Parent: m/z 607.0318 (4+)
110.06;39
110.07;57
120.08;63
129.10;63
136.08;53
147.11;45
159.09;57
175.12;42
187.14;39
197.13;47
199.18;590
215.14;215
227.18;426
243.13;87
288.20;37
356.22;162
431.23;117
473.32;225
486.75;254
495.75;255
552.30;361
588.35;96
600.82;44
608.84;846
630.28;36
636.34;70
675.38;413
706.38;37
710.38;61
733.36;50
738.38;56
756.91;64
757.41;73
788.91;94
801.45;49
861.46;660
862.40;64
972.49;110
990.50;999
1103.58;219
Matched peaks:
175.12 → y1
215.14 → b2
197.13 → b2-H2O
187.14 → a2
110.07 → immonium H
Match: LTGC(+57.02)PIISHC(+57.02)EDDSLAGHGVMR, probability 60%
Observed mass: 2424.098 Da

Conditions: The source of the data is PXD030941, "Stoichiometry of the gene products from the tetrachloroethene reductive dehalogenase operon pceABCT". Species sampled: Dehalobacter restrictus. For digestion, trypsin was used. Fragmentation by HCD; spectra measured on Orbitrap Exploris 480.